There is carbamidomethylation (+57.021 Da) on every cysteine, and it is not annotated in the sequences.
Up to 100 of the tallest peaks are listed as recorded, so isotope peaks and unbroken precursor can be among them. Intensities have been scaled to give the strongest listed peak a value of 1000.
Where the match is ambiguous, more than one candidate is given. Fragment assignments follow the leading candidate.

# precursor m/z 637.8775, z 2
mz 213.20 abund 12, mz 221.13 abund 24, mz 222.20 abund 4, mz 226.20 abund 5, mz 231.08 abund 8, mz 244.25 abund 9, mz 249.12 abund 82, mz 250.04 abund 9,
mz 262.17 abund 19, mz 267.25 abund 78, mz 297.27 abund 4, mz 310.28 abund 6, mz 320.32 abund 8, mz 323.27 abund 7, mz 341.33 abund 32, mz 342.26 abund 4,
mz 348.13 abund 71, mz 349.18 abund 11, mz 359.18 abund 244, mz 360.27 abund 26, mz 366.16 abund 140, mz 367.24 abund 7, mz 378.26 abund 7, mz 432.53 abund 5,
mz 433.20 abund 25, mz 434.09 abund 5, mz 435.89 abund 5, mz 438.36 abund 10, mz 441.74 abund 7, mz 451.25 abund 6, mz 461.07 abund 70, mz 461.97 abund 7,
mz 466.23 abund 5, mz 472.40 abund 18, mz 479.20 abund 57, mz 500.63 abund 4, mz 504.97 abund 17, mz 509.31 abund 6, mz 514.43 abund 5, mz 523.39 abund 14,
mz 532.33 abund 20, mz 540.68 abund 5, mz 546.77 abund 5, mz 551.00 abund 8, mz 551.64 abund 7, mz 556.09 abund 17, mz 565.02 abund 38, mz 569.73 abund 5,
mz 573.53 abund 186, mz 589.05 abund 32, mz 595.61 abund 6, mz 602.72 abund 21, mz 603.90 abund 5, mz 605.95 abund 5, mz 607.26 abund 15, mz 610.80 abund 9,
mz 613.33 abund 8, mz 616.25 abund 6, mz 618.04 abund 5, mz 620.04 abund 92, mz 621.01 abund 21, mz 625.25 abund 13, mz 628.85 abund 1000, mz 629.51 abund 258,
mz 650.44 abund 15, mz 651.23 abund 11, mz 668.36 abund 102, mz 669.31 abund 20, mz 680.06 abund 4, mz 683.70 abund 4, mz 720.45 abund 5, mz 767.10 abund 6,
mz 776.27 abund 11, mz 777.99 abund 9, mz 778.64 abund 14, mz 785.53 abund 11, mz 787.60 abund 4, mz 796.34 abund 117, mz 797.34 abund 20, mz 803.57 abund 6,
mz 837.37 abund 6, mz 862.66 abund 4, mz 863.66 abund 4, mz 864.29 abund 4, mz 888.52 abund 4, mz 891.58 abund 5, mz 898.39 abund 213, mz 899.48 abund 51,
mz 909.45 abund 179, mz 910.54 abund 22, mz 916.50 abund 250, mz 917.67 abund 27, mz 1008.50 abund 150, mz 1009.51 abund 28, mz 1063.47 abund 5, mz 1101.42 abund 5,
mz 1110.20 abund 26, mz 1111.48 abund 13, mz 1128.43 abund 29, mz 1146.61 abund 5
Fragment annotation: 249.12 b2-H2O+, 267.25 b2+, 341.33 y3-H2O+, 348.13 b3-H2O+, 359.18 y3+, 360.27 y3+ iso1, 366.16 b3+, 367.24 b3+ iso1, 461.07 b4-H2O+, 461.97 b4-H2O+ iso1, 479.20 b4+, 573.53 y10++, 628.85 p-H2O++, 668.36 y6+, 669.31 y6+ iso1, 796.34 y7+, 797.34 y7+ iso1, 898.39 b8-H2O+, 909.45 y8+, 910.54 y8+ iso1, 916.50 b8+, 917.67 b8+ iso1, 1008.50 y9+, 1009.51 y9+ iso1
Peptide: EHVIKPVIPDK
ID confidence: 0.99
Mods: none
Elemental formula: C59H99N15O16
Monoisotopic mass: 1273.7394 Da
Error: +0.8 ppm
Matched intensity: 73%
Backbone bonds with an ion: 6 of 10
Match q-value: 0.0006
Precursor neutral mass: 1273.740 Da

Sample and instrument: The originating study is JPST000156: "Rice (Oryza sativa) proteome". Sampled organism(s): Oryza sativa. Recorded for this sample: material: undifferentiated cultured cells; extract: tryptic digest; fraction: IEF fraction 4. The digesting enzyme was trypsin. Note that the instrument was LTQ Orbitrap. Fragment masses are of low resolution, good to about 0.5 m/z.